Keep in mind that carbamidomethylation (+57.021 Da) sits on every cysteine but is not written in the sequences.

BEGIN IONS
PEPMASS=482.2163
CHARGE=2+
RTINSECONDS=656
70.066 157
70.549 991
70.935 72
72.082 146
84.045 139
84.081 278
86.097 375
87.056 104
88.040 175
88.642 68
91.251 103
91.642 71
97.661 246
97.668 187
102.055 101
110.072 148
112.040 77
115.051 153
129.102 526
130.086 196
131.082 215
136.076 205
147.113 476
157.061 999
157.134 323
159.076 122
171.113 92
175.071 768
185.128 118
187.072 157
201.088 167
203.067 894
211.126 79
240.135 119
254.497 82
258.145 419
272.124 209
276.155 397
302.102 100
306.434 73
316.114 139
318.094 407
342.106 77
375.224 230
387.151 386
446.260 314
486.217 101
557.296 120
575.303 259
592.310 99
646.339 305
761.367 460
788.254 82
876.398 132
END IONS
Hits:
* SDN[+0.9840]AEAVEK (confidence 99%)
Chemical formula: C38H62N10O19; Monoisotopic mass: 962.4193 Da; Mass error: -1.3 ppm; Matched intensity: 60%; Backbone bonds with an ion: 8 of 8; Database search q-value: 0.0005; Order not shown by the fragments: none
Identified fragments: 203.067 is b2; 175.071 is a2; 129.102 is y1-H2O; 147.113 is y1; 761.367 is y7; 258.145 is y2-H2O; 318.094 is b3; 276.155 is y2; 387.151 is N[+0.9840]AEA internal; 446.260 is y4; 646.339 is y6; 84.081 is immonium K-NH3; 575.303 is y5; 375.224 is y3; 272.124 is AEA internal; 130.086 is y1-NH3; 88.040 is immonium D; 201.088 is AE internal; 187.072 is N[+0.9840]A internal; 72.082 is immonium V; 316.114 is N[+0.9840]AE internal; 84.045 is immonium E-H2O; 876.398 is y8; 159.076 is N[+0.9840]A-CO internal; 557.296 is y5-H2O; 102.055 is immonium E; 171.113 is AV internal

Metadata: Conditions of this sample: organism: Homo sapiens; material: dental calculus (archaeological). The protease here was trypsin. Instrument used: Q Exactive Plus. Fragmentation used: HCD.